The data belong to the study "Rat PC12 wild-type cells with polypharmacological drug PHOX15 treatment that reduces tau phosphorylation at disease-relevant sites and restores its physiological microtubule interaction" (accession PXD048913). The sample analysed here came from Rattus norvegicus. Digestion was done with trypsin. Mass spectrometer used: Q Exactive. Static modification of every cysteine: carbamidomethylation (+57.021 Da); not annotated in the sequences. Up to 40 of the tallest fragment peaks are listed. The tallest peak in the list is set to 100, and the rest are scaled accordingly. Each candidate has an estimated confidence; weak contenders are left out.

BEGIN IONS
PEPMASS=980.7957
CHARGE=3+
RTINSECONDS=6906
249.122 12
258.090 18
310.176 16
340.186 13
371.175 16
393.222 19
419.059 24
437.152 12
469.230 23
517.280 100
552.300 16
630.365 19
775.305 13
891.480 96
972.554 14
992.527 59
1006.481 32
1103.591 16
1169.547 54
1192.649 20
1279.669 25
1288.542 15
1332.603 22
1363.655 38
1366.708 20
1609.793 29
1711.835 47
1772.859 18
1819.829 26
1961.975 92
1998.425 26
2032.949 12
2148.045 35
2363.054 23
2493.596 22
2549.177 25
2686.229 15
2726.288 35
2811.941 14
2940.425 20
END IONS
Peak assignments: y4 = 517.280, y5 +L = 630.365, y8 +TQI = 972.554, y9 +M = 1103.591, y9++ = 552.300, y18 = 2148.045, b3 +EFC = 437.152, b6-H2O = 775.305, a2 = 249.122, internal-LPC = 371.175
Best hit: EFCENLSADCRENVIMTQILPCIK
Assignment confidence: probable
Competing matches: -
PTMs: only the fixed ones
Precursor error: +0.1 ppm
Intensity explained: 22%
Bonds covered: 6 of 23
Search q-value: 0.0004
From protein: Protein phosphatase 2 scaffold subunit A alpha (Ppp2r1a, A0ABK0M661)
Protein's organism: Rattus norvegicus
Neutral mass: 2939.365 Da
Order not fixed by the main ion series: E1-C3, E4-L6, S7-I15, T17-I19, P21-K24